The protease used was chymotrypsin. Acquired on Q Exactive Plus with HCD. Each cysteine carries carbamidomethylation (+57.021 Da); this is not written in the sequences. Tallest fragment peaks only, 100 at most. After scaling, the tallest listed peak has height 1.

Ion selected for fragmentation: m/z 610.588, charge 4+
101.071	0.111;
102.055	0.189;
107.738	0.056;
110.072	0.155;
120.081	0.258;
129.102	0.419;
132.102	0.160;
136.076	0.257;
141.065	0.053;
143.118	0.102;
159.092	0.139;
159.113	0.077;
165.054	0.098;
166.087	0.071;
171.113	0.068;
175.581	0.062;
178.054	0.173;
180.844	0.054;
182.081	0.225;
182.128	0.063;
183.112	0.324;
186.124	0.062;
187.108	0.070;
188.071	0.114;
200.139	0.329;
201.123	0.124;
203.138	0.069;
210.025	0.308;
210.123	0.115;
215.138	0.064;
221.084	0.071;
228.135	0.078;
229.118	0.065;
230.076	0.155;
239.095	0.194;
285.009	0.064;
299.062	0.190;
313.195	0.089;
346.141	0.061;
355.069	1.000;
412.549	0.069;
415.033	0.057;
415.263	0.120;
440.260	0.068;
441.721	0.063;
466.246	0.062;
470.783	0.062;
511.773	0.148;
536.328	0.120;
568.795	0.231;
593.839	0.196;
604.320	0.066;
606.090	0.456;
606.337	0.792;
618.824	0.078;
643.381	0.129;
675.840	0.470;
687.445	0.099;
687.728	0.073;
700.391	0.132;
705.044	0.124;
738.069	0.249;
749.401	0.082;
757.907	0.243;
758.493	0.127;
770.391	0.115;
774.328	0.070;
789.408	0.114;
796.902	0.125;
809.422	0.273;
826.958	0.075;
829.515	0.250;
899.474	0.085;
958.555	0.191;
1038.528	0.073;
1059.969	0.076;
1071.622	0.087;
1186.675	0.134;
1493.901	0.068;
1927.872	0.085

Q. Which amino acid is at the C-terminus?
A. It is leucine or isoleucine (L/I).

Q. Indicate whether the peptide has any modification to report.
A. Nope.

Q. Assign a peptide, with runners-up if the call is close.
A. QVVGRAGTGVDNVDLEAATRKGIL
ID confidence: 99%
Not ruled out: none

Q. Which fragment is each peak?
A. 101.071 [a1], 102.055 [immonium E], 132.102 [y1], 143.118 [int. GI-CO], 171.113 [int. GI], 186.124 [int. KG], 200.139 [a2], 201.123 [int. DL-CO], 210.123 [b2-H2O], 228.135 [b2], 229.118 [int. DL], 230.076 [int. DN], 313.195 [int. VGR], 415.263 [y8²⁺], 470.783 [y9-H2O²⁺], 511.773 [b11-H2O²⁺], 536.328 [y10²⁺], 568.795 [b12-H2O²⁺], 593.839 [y11²⁺], 606.090 [precursor-H2O⁴⁺], 606.337 [precursor-NH3⁴⁺], 618.824 [b13-NH3²⁺], 643.381 [y12²⁺], 675.840 [b14-H2O²⁺], 687.445 [y6], 700.391 [y13²⁺], 705.044 [y21³⁺], 738.069 [y22³⁺], 749.401 [y14-NH3²⁺], 757.907 [y14²⁺], 758.493 [y7], 796.902 [b16-H2O²⁺], 809.422 [b9-NH3], 826.958 [y16-H2O²⁺], 829.515 [y8], 958.555 [y9], 1186.675 [y11]

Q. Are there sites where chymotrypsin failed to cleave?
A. 1 missed, following L15.

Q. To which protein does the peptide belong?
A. D-3-phosphoglycerate dehydrogenase (PHGDH, O43175), residues 71 to 94.